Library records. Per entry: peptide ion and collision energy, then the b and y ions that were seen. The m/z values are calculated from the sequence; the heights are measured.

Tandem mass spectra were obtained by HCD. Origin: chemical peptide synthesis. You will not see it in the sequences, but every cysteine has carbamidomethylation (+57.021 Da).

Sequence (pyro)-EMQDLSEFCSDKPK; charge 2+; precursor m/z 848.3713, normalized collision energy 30
(147.113,5) (y1)
(243.080,10) (b2)
(244.166,35) (y2)
(371.138,38) (b3)
(372.261,19) (y3)
(441.213,2) (y7^2)
(486.165,100) (b4)
(487.287,4) (y4)
(505.734,1) (y8^2)
(549.250,5) (y9^2)
(574.320,12) (y5)
(599.249,23) (b5)
(605.792,13) (y10^2)
(663.306,7) (y11^2)
(686.281,8) (b6)
(727.335,5) (y12^2)
(734.350,21) (y6)
(815.324,1) (b7)
(881.419,28) (y7)
(962.392,1) (b8)
(1010.461,24) (y8)
(1097.493,72) (y9)
(1210.577,13) (y10)
(1325.604,10) (y11)

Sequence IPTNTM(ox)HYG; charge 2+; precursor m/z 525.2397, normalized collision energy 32
(211.144,8) (b2)
(239.103,13) (y2)
(312.192,1) (b3)
(376.162,11) (y3)
(406.192,7) (b7^2)
(426.235,1) (b4)
(468.698,100) (y8^2)
(523.197,4) (y4)
(624.245,5) (y5)
(738.288,19) (y6)
(811.377,6) (b7)
(839.335,31) (y7)
(936.388,25) (y8)

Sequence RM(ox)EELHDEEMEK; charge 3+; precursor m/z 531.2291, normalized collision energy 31
(147.113,100) (y1)
(276.155,31) (y2)
(406.690,21) (b6^2)
(407.196,23) (y3)
(459.187,35) (y7^2)
(464.203,31) (b7^2)
(515.729,32) (y8^2)
(528.724,30) (b8^2)
(562.229,37) (b4)
(593.246,99) (b9^2)
(658.766,18) (b10^2)
(665.281,8) (y5)
(675.313,45) (b5)
(723.287,23) (b11^2)
(780.308,47) (y6)
(917.367,10) (y7)

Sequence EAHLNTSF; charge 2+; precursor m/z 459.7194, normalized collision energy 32
(166.086,100) (y1)
(253.118,19) (y2)
(338.146,49) (b3)
(451.230,20) (b4)
(565.273,21) (b5)
(666.321,16) (b6)
(753.353,5) (b7)

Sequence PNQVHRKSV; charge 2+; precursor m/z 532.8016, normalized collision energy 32
(205.118,5) (y2)
(212.103,79) (b2)
(333.213,12) (y3)
(340.162,74) (b3)
(427.254,12) (y7^2)
(430.746,34) (b7^2)
(439.230,23) (b4)
(474.262,24) (b8^2)
(484.275,88) (y8^2)
(489.314,40) (y4)
(576.289,10) (b5)
(626.373,100) (y5)
(725.442,75) (y6)
(732.390,8) (b6)
(853.500,68) (y7)
(967.543,45) (y8)

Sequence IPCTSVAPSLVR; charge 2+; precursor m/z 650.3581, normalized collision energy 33
(175.119,11) (y1)
(211.144,12) (b2)
(274.187,2) (y2)
(371.175,11) (b3)
(472.222,4) (b4)
(474.303,1) (y4)
(545.290,5) (y10^2)
(559.254,2) (b5)
(571.356,44) (y5)
(593.816,100) (y11^2)
(642.393,56) (y6)
(658.323,2) (b6)
(729.360,2) (b7)
(741.462,23) (y7)
(828.494,47) (y8)
(929.541,66) (y9)
(1089.572,49) (y10)
(1186.625,8) (y11)